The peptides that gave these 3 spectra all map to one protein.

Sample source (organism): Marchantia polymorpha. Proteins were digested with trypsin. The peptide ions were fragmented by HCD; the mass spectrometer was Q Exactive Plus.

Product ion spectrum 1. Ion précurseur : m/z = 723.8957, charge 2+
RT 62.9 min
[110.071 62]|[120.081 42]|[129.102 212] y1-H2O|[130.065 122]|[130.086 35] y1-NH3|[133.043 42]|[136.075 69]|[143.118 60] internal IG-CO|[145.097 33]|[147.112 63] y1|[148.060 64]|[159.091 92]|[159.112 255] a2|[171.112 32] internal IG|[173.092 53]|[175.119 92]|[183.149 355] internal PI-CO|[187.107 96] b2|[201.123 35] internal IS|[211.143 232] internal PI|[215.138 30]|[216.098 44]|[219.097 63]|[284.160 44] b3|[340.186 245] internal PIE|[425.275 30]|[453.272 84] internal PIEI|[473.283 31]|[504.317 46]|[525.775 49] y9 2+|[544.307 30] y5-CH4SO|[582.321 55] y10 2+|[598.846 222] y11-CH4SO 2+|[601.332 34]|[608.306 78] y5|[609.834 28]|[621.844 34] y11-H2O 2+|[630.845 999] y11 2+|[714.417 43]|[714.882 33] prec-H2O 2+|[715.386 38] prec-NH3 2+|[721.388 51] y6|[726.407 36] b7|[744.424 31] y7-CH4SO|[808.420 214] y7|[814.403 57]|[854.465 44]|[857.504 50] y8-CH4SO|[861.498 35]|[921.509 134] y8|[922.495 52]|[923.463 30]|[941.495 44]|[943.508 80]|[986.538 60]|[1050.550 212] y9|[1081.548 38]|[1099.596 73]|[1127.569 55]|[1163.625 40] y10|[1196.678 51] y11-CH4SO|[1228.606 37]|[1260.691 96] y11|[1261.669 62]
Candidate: SVPIEISIGEM[+15.9949]KK [99%]

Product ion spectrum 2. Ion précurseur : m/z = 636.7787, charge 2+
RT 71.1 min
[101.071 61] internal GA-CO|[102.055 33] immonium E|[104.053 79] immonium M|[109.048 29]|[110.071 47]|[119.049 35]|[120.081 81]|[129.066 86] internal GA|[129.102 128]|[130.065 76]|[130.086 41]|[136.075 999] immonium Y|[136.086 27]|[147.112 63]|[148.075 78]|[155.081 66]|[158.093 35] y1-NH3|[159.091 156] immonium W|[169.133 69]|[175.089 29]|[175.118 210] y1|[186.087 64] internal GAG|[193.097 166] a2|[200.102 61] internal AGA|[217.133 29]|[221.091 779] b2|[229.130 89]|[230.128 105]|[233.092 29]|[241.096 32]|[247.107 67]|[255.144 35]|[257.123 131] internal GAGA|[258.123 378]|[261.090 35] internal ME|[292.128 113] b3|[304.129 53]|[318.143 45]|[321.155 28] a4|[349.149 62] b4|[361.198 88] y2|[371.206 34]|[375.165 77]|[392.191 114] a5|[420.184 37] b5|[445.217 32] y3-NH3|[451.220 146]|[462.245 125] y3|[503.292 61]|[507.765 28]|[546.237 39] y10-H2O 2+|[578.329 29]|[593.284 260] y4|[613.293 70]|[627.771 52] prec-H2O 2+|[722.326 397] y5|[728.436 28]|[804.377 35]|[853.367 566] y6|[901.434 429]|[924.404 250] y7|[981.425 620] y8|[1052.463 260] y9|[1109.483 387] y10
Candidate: YGAGAMEMTWR [99%]

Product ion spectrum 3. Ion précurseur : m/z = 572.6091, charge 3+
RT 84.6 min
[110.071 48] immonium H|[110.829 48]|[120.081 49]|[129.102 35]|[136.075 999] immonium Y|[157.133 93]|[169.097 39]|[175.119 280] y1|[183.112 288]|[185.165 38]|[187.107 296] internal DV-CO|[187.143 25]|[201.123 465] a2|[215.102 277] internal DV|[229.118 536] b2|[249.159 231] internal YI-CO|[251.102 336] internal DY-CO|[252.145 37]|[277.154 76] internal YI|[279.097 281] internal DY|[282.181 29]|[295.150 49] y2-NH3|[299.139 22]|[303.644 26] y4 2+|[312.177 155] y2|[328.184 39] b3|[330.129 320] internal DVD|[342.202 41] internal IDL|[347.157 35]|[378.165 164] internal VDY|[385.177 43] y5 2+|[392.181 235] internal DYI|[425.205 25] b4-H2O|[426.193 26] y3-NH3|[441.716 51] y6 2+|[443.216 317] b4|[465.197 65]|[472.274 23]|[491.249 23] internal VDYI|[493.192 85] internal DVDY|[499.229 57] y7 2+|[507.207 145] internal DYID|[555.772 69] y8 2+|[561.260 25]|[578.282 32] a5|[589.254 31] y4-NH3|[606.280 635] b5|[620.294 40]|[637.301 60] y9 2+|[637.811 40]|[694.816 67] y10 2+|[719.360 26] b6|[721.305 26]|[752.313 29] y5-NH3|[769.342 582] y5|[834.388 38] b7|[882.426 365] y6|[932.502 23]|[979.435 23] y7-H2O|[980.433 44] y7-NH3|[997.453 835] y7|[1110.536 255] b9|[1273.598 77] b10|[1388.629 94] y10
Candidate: LDVDYIDLYYMHR [99%]

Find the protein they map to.
NADP-dependent oxidoreductase domain-containing protein (AXG93_4905s1160, A0A176VKX2).

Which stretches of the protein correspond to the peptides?
LDVDYIDLYYMHR (121-133), SVPIEISIGEMKK (137-149), YGAGAMEMTWR (325-335).

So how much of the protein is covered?
11% (37 of 347 residues).